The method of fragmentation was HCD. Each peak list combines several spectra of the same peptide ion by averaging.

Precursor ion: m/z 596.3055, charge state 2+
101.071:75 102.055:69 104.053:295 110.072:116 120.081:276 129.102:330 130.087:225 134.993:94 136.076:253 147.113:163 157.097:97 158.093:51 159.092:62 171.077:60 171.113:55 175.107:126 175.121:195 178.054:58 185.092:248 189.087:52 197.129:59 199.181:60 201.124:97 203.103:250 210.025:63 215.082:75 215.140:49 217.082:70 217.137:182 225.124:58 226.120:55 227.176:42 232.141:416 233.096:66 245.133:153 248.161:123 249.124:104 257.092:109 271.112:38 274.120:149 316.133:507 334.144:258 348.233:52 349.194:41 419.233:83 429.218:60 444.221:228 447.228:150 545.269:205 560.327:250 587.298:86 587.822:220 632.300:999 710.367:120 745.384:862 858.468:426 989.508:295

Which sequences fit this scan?
1. TTMLLSTPDGR, 0.99

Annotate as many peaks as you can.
[(632.300, "y6"), (745.384, "y7"), (316.133, "b3-H2O"), (858.468, "y8"), (232.141, "y2"), (104.053, "imm. M"), (989.508, "y9"), (334.144, "b3"), (203.103, "b2"), (185.092, "b2-H2O"), (444.221, "y4"), (545.269, "y5"), (175.121, "y1"), (217.137, "int ML-CO"), (245.133, "int ML"), (447.228, "b4"), (175.107, "a2"), (201.124, "int LS"), (587.298, "precursor-H2O++"), (419.233, "a4"), (215.082, "int TM-H2O"), (233.096, "int TM"), (429.218, "b4-H2O"), (171.077, "int ST-H2O"), (199.181, "int LL-CO"), (189.087, "int ST"), (158.093, "y1-NH3"), (227.176, "int LL")]

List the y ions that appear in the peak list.
y1, y2, y4, y5, y6, y7, y8 and y9.

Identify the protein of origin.
Cellulose synthase operon protein C (bcsC, P37650), residues 103 to 113.

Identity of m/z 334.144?
The identity of the m/z 334.144 peak is b3: the first 3 residues (TTM), charge 1+.

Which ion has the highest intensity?
m/z 632.300 represents y6, namely the last 6 residues (STPDGR), charge 1+.